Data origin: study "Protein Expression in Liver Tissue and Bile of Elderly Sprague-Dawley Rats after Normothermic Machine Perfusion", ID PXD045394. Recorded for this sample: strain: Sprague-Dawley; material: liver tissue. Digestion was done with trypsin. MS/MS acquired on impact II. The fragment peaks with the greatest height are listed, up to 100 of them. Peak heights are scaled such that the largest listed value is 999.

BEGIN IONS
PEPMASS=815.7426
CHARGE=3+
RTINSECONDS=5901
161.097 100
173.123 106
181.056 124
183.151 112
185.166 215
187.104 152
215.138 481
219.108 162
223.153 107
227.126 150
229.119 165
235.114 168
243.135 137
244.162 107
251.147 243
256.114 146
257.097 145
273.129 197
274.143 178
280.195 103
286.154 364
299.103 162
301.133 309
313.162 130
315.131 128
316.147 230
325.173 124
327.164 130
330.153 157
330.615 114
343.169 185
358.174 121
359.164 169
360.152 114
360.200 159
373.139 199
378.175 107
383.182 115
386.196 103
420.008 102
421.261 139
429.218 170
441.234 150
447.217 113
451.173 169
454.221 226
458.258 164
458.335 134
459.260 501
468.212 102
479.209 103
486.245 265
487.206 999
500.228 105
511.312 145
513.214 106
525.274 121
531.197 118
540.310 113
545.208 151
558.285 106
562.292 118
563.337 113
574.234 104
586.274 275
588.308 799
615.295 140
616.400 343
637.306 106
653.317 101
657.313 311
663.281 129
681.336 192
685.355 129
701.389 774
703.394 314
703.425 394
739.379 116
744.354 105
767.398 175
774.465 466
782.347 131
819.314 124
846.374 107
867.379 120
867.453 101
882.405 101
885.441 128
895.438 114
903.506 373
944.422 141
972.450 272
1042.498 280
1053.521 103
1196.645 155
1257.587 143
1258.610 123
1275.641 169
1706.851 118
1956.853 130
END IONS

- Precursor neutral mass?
  M = (m/z − 1.00728) × 3 = 2444.206 Da.

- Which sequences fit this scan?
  {"NWWVASIDVVENEEASASVIVK": "99%"}

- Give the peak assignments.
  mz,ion
273.129,a2
301.133,b2
316.147,SID internal
458.335,y4
487.206,b3
586.274,b4
616.400,y6
657.313,b5
703.425,y7
744.354,b6
774.465,y8
903.506,y9
972.450,b8
1053.521,b9-H2O
1258.610,y12-NH3
1275.641,y12